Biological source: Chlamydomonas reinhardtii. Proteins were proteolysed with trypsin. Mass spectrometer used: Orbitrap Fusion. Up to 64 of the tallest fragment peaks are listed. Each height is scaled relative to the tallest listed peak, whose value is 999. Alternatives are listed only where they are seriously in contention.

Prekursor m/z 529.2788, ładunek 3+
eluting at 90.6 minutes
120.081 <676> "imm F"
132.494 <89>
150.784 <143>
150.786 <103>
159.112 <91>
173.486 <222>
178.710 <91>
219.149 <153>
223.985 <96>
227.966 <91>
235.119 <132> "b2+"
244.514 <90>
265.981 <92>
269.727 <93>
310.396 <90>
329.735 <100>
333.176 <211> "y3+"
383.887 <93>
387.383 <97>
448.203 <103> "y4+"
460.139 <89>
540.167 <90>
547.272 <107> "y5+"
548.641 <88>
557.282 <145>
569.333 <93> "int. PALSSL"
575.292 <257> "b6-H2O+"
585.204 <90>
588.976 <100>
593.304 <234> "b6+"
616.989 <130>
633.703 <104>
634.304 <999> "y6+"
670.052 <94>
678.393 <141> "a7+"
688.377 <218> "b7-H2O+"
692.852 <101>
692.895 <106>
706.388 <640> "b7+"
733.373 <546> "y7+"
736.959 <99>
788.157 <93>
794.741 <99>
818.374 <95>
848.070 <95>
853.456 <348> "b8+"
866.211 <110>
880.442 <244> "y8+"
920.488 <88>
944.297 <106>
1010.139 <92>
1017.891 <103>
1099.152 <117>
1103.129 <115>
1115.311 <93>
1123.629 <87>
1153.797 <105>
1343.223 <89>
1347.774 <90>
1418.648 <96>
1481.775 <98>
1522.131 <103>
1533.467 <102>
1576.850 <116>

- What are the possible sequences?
  1. HPALSSLFVSVDGEK: secure, 99%

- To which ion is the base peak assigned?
  The identity of the m/z 634.304 peak is y6+: the last 6 residues (SVDGEK), charge 1+.

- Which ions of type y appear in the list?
  y3, y4, y5, y6, y7 and y8.

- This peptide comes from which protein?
  Alanine--tRNA ligase (CHLRE_02g143200v5, A0A2K3E3Y9), residues 1084 to 1098.